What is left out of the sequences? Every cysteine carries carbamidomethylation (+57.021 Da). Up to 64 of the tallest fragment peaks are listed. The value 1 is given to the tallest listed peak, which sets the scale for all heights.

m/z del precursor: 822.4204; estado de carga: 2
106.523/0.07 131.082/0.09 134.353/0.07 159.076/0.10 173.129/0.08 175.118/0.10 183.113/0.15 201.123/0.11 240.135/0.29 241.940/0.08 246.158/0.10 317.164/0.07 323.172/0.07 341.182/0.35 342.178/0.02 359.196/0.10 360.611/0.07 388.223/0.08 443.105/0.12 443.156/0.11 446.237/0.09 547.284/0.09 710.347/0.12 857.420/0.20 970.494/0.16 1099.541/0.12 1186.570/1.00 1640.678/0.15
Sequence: GTVTVSEIFYTSPSR (confident)
Modified residues: none
Elemental formula: C73H114N18O25
Monoisotopic mass: 1642.8203 Da
Error: +3.6 ppm
Intensity explained: 76%
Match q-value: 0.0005
Source protein: Peptidase M20 dimerisation domain-containing protein (HMPREF9195_00458, A0AA87TFN8)
Observed mass: 1642.826 Da
Order not fixed by the main ion series: G1-T2, V3-T4, S12-S14
Peak annotations:
* 175.12 = y1
* 446.24 = y4
* 547.28 = y5
* 710.35 = y6
* 857.42 = y7
* 970.49 = y8
* 1099.54 = y9
* 1186.57 = y10
* 159.08 = b2
* 359.20 = b4
* 342.18 = y3-NH3
* 240.14 = b3-H2O
* 341.18 = b4-H2O
* 131.08 = a2
* 173.13 = internal TV-CO
* 183.11 = internal TV-H2O
* 201.12 = internal TV

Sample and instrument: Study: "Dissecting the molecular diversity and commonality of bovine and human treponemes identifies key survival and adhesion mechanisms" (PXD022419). Sample details: material: cell pellet. Proteolysis was carried out with trypsin. Spectrometer: Q Exactive.